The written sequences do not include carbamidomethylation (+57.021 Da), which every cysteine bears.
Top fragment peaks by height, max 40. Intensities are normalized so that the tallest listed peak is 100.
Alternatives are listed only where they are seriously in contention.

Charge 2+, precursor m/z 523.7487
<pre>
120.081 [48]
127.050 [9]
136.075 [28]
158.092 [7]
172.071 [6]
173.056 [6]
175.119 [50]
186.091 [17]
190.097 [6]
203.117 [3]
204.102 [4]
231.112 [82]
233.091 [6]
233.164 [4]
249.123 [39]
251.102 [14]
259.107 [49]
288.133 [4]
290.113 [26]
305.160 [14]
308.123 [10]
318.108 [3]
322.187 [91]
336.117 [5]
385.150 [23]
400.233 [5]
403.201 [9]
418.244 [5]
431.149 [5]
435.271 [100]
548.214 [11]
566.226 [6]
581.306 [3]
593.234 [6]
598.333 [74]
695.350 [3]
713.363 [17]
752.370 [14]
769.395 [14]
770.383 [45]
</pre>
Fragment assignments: 175.119 -> y1 +R, 322.187 -> y2 +F, 435.271 -> y3 +L, 598.333 -> y4 +Y, 713.363 -> y5 +N[+0.9840], 770.383 -> y6 +G, 158.092 -> y1-17, 305.160 -> y2-17, 418.244 -> y3-17, 581.306 -> y4-17, 259.107 -> b2-18, 249.123 -> a2, 173.056 -> internal-GN[+0.9840], 336.117 -> internal-GN[+0.9840]Y, 120.081 -> imm. F, 136.075 -> imm. Y
Likeliest peptide: EFGN[+0.9840]YLFR (prob. 0.99)
Modifications: deamidation on N4
Calculated monoisotopic mass: 1045.4869 Da
Precursor mass error: -3.9 ppm
Taxon: Homo sapiens
Residues the ladder does not order: E1-F2

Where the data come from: Biological source: Homo sapiens. Proteolysis: trypsin. Ions fragmented via HCD.